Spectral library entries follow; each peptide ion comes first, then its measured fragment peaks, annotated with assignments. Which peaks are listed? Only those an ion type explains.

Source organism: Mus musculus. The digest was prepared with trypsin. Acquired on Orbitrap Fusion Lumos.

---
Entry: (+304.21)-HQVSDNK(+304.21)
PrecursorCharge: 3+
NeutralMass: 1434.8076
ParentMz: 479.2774
mz_values: [101.071, 110.072, 203.068, 221.641, 277.160, 285.671, 305.216, 335.207, 370.210, 378.720, 414.281, 442.275, 451.322, 542.343, 548.342, 565.365, 570.335, 641.408, 663.371, 680.397, 767.427, 866.493, 977.518]
intensity_values: [54, 66, 2, 23, 2, 55, 52, 3, 2, 2, 29, 100, 17, 4, 3, 27, 16, 2, 3, 18, 20, 3, 2]
ann: ["immonium Q", "immonium H", "SD internal", "b1^2", "b2-NH3^2", "b2^2", "cleaved tag", "b3^2", "b4-NH3^2", "b4^2", "a1", "b1", "y1", "a2", "y2-NH3", "y2", "b2", "a3", "y3-NH3", "y3", "y4", "y5", "y6-NH3"]
Reliability: firm, 99%